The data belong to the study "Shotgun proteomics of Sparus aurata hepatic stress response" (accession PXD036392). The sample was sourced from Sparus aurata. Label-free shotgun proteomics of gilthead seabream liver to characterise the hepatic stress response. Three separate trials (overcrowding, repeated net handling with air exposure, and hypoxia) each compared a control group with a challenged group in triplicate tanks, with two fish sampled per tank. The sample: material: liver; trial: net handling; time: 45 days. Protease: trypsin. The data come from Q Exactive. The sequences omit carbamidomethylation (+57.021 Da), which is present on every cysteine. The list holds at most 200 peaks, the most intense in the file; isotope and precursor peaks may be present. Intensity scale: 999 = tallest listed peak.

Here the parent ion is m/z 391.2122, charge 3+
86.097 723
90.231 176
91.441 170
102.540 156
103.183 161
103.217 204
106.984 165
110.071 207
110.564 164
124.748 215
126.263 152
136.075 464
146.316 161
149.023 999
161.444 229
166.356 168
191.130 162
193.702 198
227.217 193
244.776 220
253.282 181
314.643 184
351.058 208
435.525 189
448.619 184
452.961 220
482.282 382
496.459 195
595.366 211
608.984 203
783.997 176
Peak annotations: y(4) 482.282, y(5) +L 595.366, L/I immonium 86.097, H immonium 110.071, Y immonium 136.075
Likeliest peptide: QEGYVLGLHR
Certainty: 60%
Runners-up: something unlisted 40%
Precursor neutral mass: 1170.615 Da